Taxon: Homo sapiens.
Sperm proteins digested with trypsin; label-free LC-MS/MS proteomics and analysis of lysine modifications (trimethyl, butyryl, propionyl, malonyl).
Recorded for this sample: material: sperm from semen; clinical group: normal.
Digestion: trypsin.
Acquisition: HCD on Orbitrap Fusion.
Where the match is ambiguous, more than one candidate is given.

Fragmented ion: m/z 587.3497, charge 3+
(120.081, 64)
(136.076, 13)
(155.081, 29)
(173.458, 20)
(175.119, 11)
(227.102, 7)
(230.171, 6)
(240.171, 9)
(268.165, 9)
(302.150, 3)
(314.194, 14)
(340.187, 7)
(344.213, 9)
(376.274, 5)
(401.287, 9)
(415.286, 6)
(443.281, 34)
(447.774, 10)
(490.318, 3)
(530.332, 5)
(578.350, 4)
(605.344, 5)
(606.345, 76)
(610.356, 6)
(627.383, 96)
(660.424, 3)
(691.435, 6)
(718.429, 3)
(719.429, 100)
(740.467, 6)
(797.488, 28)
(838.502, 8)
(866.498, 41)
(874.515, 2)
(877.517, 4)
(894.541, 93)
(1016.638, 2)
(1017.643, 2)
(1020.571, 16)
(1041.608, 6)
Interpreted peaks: [(120.081, "imm(F)"), (136.076, "imm(Y)"), (155.081, "internal PG"), (175.119, "y1"), (227.102, "internal PE"), (230.171, "intact tag"), (268.165, "internal PGI"), (302.150, "internal FPG"), (314.194, "y5++"), (340.187, "internal IPE"), (344.213, "b1"), (401.287, "y3"), (415.286, "a2"), (443.281, "b2"), (447.774, "y8++"), (530.332, "y4"), (578.350, "a3"), (606.345, "b3"), (610.356, "y5-NH3"), (627.383, "y5"), (691.435, "a4"), (719.429, "b4"), (740.467, "y6"), (797.488, "y7"), (838.502, "a5"), (866.498, "b5"), (877.517, "y8-NH3"), (894.541, "y8"), (1020.571, "b7"), (1041.608, "y9")]
Interpretation: [+229.1629]-NVYLFPGIPELLR, probability 0.99
Error: +2.1 ppm; Matched intensity: 93%; Bonds covered: 11 of 12; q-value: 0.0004; Protein: FAD synthase (FLAD1, Q8NFF5); Measured neutral mass: 1759.027 Da; Residues whose order the peaks leave open: none